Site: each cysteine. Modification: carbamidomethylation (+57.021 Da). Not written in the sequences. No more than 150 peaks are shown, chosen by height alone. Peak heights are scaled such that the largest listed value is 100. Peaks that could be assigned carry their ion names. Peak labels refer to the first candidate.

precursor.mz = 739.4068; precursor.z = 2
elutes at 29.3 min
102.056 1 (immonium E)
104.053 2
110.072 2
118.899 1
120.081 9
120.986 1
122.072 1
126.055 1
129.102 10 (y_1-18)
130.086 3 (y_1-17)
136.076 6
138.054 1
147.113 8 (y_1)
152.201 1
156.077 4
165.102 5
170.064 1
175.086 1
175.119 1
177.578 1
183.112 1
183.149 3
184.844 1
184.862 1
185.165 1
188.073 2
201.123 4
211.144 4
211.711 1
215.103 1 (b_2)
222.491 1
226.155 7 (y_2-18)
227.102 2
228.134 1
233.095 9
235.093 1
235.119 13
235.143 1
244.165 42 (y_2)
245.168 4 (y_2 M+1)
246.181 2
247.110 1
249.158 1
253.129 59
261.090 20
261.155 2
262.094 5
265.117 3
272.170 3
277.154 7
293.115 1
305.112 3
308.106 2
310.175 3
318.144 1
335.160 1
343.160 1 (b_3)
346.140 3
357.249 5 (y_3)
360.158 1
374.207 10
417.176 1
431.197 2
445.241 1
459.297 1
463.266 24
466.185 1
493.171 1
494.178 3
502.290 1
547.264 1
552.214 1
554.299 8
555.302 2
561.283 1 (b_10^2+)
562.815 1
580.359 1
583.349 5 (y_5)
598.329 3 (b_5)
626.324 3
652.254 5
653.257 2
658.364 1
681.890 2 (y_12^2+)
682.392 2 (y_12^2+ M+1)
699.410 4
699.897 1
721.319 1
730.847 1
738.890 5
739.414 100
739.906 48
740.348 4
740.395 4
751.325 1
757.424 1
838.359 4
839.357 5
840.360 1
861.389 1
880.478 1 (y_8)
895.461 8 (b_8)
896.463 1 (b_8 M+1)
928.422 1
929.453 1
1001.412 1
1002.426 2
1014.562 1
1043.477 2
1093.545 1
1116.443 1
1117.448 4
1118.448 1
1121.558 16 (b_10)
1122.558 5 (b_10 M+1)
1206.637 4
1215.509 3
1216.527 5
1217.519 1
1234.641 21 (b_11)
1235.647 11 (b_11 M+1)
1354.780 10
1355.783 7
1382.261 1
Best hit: DVQVRPAEPELPK
Probability correct: 99%
Chemical formula: C65H108N18O21
Precursor error: +3.7 ppm
Backbone bonds with an ion: 8 of 12
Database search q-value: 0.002
From protein: Cytochrome b5 heme-binding domain-containing protein (PSYICH_LOCUS7240, A0A9P0GAU6)
Protein positions: 53-65
Order not shown by the fragments: V4-R5, P6-E8, P9-E10
Likely co-fragmented peptide: MEVDYSVTCDEK, charge 2, m/z 738.30; its peaks: 261.090 (b_2); 360.158 (b_3); 751.325 (y_6); 838.359 (y_7); 1116.443 (y_9)

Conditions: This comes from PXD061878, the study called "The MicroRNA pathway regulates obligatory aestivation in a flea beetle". The sample is from Psylliodes chrysocephalus. The peptides come from proteins digested with trypsin. How were the spectra acquired? On Q Exactive, using HCD.